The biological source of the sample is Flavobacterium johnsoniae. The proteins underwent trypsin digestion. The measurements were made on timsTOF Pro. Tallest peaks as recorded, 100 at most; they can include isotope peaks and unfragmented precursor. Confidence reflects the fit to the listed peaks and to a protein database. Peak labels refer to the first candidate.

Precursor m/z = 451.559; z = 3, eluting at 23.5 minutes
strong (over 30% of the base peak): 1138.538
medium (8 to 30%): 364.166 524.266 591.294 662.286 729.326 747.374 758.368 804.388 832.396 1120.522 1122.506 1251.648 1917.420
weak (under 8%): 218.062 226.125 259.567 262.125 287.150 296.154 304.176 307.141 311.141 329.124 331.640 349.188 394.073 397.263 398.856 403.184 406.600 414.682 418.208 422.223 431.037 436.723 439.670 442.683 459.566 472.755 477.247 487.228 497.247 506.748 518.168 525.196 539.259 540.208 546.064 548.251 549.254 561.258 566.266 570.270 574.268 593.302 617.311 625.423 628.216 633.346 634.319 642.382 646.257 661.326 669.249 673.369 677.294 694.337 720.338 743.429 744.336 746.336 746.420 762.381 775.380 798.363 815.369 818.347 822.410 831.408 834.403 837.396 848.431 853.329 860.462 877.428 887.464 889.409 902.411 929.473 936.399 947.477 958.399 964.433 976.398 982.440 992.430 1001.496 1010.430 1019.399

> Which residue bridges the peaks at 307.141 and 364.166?
Gap: 57.025 | Match: glycine (G) | Residue mass: 57.021

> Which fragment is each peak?
y9 (1138.538); y3 (364.166); y9-H2O (1120.522); y5 (591.294); b6 (762.381); b5 (633.346); int FRDE (548.251); y6 (720.338); y10-H2O 2+ (617.311); y2 (307.141); y4 (477.247); y5-NH3 (574.268); int FRDE isotope (549.254); y8-H2O 2+ (487.228); y9-NH3 2+ (561.258); y5 2+ (296.154); y7-NH3 (818.347)

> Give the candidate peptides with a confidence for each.
TLFRDENLGC[Carbamidomethyl]K
Confidence: 0.99